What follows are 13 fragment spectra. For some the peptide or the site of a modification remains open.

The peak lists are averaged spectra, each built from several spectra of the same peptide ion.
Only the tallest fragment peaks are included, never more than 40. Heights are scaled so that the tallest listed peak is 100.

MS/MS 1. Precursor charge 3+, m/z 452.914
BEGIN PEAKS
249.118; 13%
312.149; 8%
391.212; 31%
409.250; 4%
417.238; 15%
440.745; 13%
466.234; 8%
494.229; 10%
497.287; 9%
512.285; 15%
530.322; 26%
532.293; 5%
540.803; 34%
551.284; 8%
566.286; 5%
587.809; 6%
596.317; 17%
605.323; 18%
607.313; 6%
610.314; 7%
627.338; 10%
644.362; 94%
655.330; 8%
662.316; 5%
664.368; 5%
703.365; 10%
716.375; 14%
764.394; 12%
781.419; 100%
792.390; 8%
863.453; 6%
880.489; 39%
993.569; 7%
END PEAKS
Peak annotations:
m/z 249.118: a2
m/z 391.212: y6(2+)
m/z 417.238: y3
m/z 440.745: y7(2+)
m/z 497.287: y8(2+)
m/z 530.322: y4
m/z 532.293: y9-17(2+)
m/z 540.803: y9(2+)
m/z 596.317: y10-18(2+)
m/z 605.323: y10(2+)
m/z 627.338: y5-17
m/z 644.362: y5
m/z 764.394: y6-17
m/z 781.419: y6
m/z 863.453: y7-17
m/z 880.489: y7
m/z 993.569: y8
Suggested sequence: FESLVHNLIER (99%)
Elemental formula: C61H97N17O18

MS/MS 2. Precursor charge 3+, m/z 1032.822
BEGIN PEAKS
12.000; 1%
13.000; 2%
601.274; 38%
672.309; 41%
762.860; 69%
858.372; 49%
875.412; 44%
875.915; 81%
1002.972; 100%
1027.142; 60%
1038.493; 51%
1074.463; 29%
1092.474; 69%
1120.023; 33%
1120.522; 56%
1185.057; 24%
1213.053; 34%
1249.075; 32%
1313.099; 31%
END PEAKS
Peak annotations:
m/z 601.274: b5
m/z 672.309: b6
m/z 762.860: y15(2+)
m/z 858.372: b8
m/z 875.412: y17(2+)
m/z 875.915: y17(2+) isotope
m/z 1002.972: y20(2+)
m/z 1038.493: y21(2+)
m/z 1074.463: b10-18
m/z 1092.474: b10
m/z 1120.023: y22(2+)
m/z 1120.522: y22(2+) isotope
m/z 1213.053: y24(2+)
m/z 1313.099: y26(2+)
Suggested sequence: EQTLEAGEYAPSAPQPPSHGSGSSQLSDIR (90%)
Elemental formula: C130H202N38O50

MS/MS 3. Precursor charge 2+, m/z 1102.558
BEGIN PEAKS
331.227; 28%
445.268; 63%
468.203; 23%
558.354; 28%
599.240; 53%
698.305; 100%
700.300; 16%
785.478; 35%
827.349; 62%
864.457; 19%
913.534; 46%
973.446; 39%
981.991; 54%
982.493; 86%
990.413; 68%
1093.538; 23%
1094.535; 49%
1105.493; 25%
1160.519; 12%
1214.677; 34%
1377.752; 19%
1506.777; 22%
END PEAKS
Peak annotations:
m/z 331.227: y3
m/z 445.268: y4
m/z 468.203: b5
m/z 558.354: y5
m/z 599.240: b6
m/z 698.305: b7
m/z 785.478: y7
m/z 827.349: b8
m/z 913.534: y8
m/z 981.991: y17(2+)
m/z 982.493: y17(2+) isotope
m/z 990.413: b9
m/z 1093.538: precursor-18(2+)
m/z 1160.519: b11
m/z 1214.677: y11
m/z 1377.752: y12
m/z 1506.777: y13
Suggested sequence: GPSPEMVEYIGMQNLINAIK (99%)
Elemental formula: C97H158N24O30S2

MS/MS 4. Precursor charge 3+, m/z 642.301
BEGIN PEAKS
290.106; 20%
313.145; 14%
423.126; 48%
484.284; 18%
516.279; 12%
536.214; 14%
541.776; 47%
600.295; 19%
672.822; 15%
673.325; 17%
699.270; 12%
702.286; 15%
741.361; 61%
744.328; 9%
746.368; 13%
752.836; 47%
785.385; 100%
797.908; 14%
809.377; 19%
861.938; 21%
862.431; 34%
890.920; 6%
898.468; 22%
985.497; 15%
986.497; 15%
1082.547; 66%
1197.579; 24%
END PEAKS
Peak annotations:
m/z 290.106: b3-18
m/z 423.126: internal C[Carbamidomethyl]FD
m/z 484.284: y4
m/z 536.214: internal IC[Carbamidomethyl]FD
m/z 541.776: y9(2+)
m/z 672.822: y11(2+)
m/z 673.325: y11(2+) isotope
m/z 744.328: y12-17(2+)
m/z 752.836: y12(2+)
m/z 785.385: y6
m/z 809.377: y13(2+)
m/z 890.920: y14(2+)
m/z 898.468: y7
m/z 985.497: y8
m/z 986.497: y8 isotope
m/z 1082.547: y9
m/z 1197.579: y10
Suggested sequence: GSYIC[Carbamidomethyl]FDPSIWDTVHK (99%)
Elemental formula: C88H125N21O26S

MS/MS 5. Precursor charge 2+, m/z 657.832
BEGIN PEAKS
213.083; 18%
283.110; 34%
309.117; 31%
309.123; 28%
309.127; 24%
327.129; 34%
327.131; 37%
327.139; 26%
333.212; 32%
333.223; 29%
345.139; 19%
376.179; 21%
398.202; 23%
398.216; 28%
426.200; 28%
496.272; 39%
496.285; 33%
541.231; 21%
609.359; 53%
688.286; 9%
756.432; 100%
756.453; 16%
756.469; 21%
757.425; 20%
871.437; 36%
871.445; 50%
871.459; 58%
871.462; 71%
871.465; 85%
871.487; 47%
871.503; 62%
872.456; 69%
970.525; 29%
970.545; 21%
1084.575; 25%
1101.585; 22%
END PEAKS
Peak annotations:
m/z 213.083: b2-18
m/z 327.129: b3-18
m/z 333.212: y3
m/z 345.139: b3
m/z 426.200: b4-18
m/z 496.272: y4
m/z 541.231: b5-18
m/z 609.359: y5
m/z 688.286: b6-18
m/z 756.432: y6
m/z 757.425: y6 isotope
m/z 871.459: y7
m/z 970.525: y8
m/z 1084.575: y9
Suggested sequence: ETNVDFLYSVK (99%)
Elemental formula: C60H91N13O20

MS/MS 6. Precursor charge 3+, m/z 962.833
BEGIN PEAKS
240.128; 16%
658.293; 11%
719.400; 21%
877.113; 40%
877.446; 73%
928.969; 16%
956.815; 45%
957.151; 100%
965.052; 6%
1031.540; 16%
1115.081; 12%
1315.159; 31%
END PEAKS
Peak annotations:
m/z 240.128: b2-18
m/z 658.293: b6
m/z 719.400: y7
m/z 877.113: y25(3+)
m/z 877.446: y25(3+) isotope
m/z 956.815: precursor-18(3+)
m/z 957.151: precursor-17(3+)
m/z 1031.540: y10
m/z 1115.081: y21(2+)
m/z 1315.159: y25(2+)
Suggested sequence: EKPSTDTPTSSLLQNQKPSQPPPPPSK (60%)

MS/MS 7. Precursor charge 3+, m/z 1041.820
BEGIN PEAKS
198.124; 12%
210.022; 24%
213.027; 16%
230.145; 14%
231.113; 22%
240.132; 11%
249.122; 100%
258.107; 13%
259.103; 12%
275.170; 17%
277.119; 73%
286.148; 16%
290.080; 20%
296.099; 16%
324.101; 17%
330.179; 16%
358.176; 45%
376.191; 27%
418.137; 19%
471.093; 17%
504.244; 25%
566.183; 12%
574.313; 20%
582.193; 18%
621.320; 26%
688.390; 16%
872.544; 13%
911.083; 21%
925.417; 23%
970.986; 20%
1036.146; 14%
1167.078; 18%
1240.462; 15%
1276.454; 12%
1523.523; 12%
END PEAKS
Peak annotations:
m/z 230.145: internal TK
m/z 249.122: a2
m/z 258.107: internal QE
m/z 259.103: b2-18
m/z 275.170: y3
m/z 277.119: b2
m/z 290.080: internal EC[Carbamidomethyl]
m/z 324.101: internal C[Carbamidomethyl]Y
m/z 358.176: b3-18
m/z 376.191: b3
m/z 418.137: internal QEC[Carbamidomethyl]
m/z 504.244: b4
m/z 574.313: y6
m/z 582.193: internal EC[Carbamidomethyl]YE
m/z 1036.146: precursor-17(3+)
Suggested sequence: EFVQEC[Carbamidomethyl]YEVSADYEGKGDTTKLGELGAK (60%)

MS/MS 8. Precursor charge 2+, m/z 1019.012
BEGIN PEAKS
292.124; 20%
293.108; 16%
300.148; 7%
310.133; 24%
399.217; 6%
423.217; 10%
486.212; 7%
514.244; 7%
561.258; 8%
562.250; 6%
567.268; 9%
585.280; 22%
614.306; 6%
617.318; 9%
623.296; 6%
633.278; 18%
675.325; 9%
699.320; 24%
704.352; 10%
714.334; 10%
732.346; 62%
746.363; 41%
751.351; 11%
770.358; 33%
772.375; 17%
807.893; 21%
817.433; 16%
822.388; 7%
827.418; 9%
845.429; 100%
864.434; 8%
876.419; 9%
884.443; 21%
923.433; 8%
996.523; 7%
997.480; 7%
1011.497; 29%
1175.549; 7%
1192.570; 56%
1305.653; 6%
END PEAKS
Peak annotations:
m/z 292.124: y2-18
m/z 293.108: y2-17
m/z 300.148: b3
m/z 310.133: y2
m/z 399.217: b4
m/z 423.217: y3
m/z 514.244: b5
m/z 567.268: b6-18
m/z 585.280: b6
m/z 623.296: y5
m/z 704.352: a7
m/z 714.334: b7-18
m/z 732.346: b7
m/z 751.351: y6
m/z 817.433: a8
m/z 822.388: y7
m/z 827.418: b8-18
m/z 845.429: b8
m/z 923.433: y8
m/z 1175.549: y11-17
m/z 1192.570: y11
m/z 1305.653: y12
Suggested sequence: EVAVDAFLPATTAQEAIQY (99%)
Elemental formula: C92H141N21O31

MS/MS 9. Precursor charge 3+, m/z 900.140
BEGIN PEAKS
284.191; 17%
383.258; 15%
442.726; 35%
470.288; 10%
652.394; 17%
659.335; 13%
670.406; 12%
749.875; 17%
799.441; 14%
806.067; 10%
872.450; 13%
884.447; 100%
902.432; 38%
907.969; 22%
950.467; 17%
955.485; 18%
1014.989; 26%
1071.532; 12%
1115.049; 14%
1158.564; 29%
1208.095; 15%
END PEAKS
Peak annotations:
m/z 284.191: b3
m/z 383.258: b4
m/z 442.726: y8(2+)
m/z 470.288: b5
m/z 652.394: b7-18
m/z 659.335: y6
m/z 670.406: b7
m/z 749.875: y14(2+)
m/z 799.441: b8
m/z 872.450: b17(2+)
m/z 884.447: y8
m/z 907.969: b18(2+)
m/z 950.467: y18(2+)
m/z 955.485: y9
m/z 1014.989: y19(2+)
m/z 1071.532: y20(2+)
m/z 1115.049: y21(2+)
m/z 1158.564: y22(2+)
m/z 1208.095: y23(2+)
Suggested sequence: GLIVSSLEN[Deamidated]GTKPEFGLAPQGVEQAR (90%)
Elemental formula: C118H192N32O40

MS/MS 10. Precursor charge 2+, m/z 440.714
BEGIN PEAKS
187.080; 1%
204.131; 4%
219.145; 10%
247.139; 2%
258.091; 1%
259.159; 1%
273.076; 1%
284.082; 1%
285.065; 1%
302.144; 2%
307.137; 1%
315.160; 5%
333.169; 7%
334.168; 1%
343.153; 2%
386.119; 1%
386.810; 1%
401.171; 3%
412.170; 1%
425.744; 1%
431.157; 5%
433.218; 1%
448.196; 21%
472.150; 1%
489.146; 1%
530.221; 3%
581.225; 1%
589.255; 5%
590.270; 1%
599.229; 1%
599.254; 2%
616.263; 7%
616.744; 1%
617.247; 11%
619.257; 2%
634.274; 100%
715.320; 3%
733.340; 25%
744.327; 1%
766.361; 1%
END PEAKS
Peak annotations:
m/z 204.131: y2
m/z 219.145: a2
m/z 247.139: b2
m/z 315.160: y3-18
m/z 333.169: y3
m/z 334.168: y3 isotope
m/z 401.171: internal VWD
m/z 433.218: b3
m/z 448.196: y4
m/z 530.221: internal VWDE
m/z 616.263: y5-18
m/z 617.247: y5-17
m/z 634.274: y5
m/z 715.320: y6-18
m/z 733.340: y6
Suggested sequence: FVWDEGK (99%)
Elemental formula: C42H57N9O12

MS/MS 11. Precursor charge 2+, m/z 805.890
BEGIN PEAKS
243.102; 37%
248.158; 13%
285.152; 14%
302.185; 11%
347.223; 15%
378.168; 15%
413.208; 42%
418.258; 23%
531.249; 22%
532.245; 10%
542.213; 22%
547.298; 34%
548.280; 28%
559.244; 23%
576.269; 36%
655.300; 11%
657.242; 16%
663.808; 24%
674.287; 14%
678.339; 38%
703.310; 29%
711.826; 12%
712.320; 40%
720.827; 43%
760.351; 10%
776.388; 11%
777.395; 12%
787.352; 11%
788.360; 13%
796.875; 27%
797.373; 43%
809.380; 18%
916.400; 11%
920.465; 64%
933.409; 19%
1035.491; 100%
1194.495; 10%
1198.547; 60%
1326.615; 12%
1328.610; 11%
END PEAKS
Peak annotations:
m/z 243.102: internal NQ
m/z 248.158: y2
m/z 285.152: b3
m/z 347.223: y3
m/z 413.208: b4
m/z 418.258: y4
m/z 547.298: y5
m/z 548.280: a5
m/z 559.244: b5-17
m/z 576.269: b5
m/z 655.300: y11-17(2+)
m/z 663.808: y11(2+)
m/z 678.339: y6
m/z 711.826: y12-18(2+)
m/z 712.320: y12-17(2+)
m/z 720.827: y12(2+)
m/z 787.352: b7-17
m/z 796.875: precursor-18(2+)
m/z 797.373: precursor-17(2+)
m/z 916.400: b8-17
m/z 920.465: y8
m/z 933.409: b8
m/z 1035.491: y9
m/z 1198.547: y10
m/z 1326.615: y11
Suggested sequence: GLNQYDLEMEAVTK (99%)
Elemental formula: C69H111N17O25S

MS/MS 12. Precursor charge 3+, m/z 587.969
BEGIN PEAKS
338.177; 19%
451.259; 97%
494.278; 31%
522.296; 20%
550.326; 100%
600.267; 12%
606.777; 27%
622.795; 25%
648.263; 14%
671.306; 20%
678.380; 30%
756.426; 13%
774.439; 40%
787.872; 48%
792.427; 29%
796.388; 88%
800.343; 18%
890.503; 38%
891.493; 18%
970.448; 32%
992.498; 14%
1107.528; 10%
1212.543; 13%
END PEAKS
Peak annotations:
m/z 338.177: y2
m/z 451.259: y3
m/z 550.326: y4
m/z 606.777: b11(2+)
m/z 622.795: y10(2+)
m/z 678.380: y5
m/z 787.872: y13-17(2+)
m/z 792.427: y6
m/z 796.388: y13(2+)
m/z 970.448: b9
m/z 992.498: y8
m/z 1107.528: y9
m/z 1212.543: b11
Suggested sequence: GLSFLHDAENQVIYR (99%)
Elemental formula: C79H120N22O24

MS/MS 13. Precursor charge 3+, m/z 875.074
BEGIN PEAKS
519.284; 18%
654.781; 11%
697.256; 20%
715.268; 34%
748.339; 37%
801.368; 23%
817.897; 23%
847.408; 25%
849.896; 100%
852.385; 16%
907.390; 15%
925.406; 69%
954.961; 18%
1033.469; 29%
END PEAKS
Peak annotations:
m/z 519.284: internal PPPVQ
m/z 654.781: y11(2+)
m/z 697.256: b6-18
m/z 715.268: b6
m/z 748.339: y6
m/z 801.368: y14(2+)
m/z 817.897: y15-64(2+)
m/z 847.408: y7
m/z 849.896: y15(2+)
m/z 907.390: b8-18
m/z 925.406: b8
m/z 954.961: y17(2+)
m/z 1033.469: y9
Suggested sequence: EEPETEPLPPPVQM[Oxidation]GEVSEEDLR (90%)
Elemental formula: C111H175N27O44S

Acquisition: Organism: Zea mays. Fragmentation mode: CID.